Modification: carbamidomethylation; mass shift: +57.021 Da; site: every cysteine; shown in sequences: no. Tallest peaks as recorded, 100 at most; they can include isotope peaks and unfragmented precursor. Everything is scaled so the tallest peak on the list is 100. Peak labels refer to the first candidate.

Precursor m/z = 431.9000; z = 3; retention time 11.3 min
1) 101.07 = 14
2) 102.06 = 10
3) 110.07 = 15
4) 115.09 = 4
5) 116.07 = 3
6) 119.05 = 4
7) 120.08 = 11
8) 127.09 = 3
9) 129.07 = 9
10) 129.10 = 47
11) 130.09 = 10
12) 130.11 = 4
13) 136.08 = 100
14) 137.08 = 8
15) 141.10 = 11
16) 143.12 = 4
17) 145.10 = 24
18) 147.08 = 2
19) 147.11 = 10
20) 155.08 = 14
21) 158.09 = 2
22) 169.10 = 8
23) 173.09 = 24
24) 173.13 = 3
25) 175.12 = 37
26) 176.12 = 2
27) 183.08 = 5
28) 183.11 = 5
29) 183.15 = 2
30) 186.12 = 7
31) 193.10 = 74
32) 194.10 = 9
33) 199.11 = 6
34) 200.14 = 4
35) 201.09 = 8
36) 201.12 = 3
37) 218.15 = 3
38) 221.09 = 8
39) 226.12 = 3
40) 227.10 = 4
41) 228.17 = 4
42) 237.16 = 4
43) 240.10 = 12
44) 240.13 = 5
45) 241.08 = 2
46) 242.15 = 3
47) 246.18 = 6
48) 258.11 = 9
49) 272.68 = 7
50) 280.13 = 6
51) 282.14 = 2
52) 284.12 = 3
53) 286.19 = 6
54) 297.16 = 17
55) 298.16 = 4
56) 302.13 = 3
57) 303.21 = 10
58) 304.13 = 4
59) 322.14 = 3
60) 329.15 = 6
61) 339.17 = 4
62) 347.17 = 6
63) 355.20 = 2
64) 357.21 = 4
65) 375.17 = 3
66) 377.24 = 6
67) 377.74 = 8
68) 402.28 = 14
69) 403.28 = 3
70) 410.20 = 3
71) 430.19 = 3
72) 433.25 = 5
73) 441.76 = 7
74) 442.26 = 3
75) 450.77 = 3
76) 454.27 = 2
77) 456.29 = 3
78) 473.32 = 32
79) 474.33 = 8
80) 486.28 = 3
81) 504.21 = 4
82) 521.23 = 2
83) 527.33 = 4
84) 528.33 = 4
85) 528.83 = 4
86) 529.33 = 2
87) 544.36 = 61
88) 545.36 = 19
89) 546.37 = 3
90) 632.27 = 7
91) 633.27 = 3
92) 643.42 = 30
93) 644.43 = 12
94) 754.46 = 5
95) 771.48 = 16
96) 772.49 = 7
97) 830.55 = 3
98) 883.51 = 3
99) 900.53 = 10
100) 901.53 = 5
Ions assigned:
175.12,y1
303.21,y2
402.28,y3
473.32,y4
237.16,y4^2
544.36,y5
272.68,y5^2
643.42,y6
771.48,y7
900.53,y8
450.77,y8^2
486.28,y9^2
221.09,b2
322.14,b3
158.09,y1-NH3
286.19,y2-NH3
527.33,y5-NH3
754.46,y7-NH3
377.74,y7-NH3^2
441.76,y8-H2O^2
304.13,b3-H2O
375.17,b4-H2O
504.21,b5-H2O
632.27,b6-H2O
193.10,a2
145.10,internal TA-CO
155.08,internal TA-H2O
173.09,internal TA
183.08,internal AE-H2O
201.09,internal AE
228.17,internal VK
240.10,internal EQ-H2O
242.15,internal VAA
258.11,internal EQ
284.12,internal TAE-H2O
302.13,internal TAE
329.15,internal AEQ
430.19,internal TAEQ
101.07,imm Q
102.06,imm E
136.08,imm Y
137.08,imm Y iso1
176.12,y1 iso1
194.10,a2 iso1
403.28,y3 iso1
442.26,y8-H2O^2 iso1
474.33,y4 iso1
528.33,y5-NH3 iso1
545.36,y5 iso1
546.37,y5 iso2
633.27,b6-H2O iso1
644.43,y6 iso1
772.49,y7 iso1
901.53,y8 iso1
Assignment: GYTAEQVAAVKR as its M+1 isotope [high]
Mods: none | Chemical formula: C56H93N17O18 | Theoretical neutral mass: 1291.6884 Da | Share of listed intensity explained: 71% | Protein: DnaJ homolog subfamily B member 12 (DNAJB12, Q9NXW2) | Protein positions: 93-104 | Organism: Homo sapiens

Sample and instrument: Material from Homo sapiens was analysed. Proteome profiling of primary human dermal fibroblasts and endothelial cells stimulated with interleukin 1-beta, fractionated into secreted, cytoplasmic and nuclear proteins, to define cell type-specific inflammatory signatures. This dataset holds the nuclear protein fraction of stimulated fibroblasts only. Sample details: material: fibroblast cells; treatment: interleukin 1-beta; extract: nuclear protein fraction; method: data-dependent LC-MS/MS, Q Exactive, label-free. Enzyme: trypsin. The data were collected using HCD fragmentation.